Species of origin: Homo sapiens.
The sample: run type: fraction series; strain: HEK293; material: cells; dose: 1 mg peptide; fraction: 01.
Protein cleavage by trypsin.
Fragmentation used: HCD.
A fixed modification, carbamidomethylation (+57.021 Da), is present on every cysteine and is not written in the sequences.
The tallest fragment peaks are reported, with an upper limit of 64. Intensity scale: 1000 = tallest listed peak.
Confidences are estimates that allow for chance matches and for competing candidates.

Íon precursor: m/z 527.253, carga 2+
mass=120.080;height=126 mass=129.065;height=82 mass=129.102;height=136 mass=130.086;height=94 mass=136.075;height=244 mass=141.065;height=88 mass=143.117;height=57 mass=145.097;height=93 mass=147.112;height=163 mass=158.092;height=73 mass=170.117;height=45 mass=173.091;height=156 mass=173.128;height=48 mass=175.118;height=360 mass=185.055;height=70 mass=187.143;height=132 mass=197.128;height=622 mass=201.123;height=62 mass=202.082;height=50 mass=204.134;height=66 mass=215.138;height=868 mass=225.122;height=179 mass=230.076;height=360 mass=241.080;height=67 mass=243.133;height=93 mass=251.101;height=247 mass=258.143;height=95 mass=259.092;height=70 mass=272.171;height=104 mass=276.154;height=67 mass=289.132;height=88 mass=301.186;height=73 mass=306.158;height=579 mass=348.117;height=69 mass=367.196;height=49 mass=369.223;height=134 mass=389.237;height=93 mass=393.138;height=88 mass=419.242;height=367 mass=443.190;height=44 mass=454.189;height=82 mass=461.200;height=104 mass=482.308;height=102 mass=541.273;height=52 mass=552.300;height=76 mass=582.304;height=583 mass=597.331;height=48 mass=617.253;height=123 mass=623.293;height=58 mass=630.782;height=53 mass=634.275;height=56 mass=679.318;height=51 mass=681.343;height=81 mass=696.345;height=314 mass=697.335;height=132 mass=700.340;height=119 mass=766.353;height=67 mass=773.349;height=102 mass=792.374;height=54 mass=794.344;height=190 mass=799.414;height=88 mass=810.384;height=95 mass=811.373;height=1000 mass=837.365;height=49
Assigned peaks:
* 175.12 = y1
* 306.16 = y2
* 419.24 = y3
* 582.30 = y4
* 696.35 = y5
* 811.37 = y6
* 243.13 = b2
* 158.09 = y1-NH3
* 289.13 = y2-NH3
* 679.32 = y5-NH3
* 794.34 = y6-NH3
* 225.12 = b2-H2O
* 454.19 = b4-H2O
* 617.25 = b5-H2O
* 215.14 = a2
* 202.08 = int. N(deam)N-CO
* 230.08 = int. N(deam)N
* 393.14 = int. N(deam)NY
* 136.08 = Imm-Y
Best hit: ELN(deam)NYIMR, likely, 75% / ELNN(deam)YIMR, long shot, 20%
These differ only in where the modification sits.
From protein: Nucleolar protein 58 (NOP58, Q9Y2X3); Position in protein: 175-182; Organism: Homo sapiens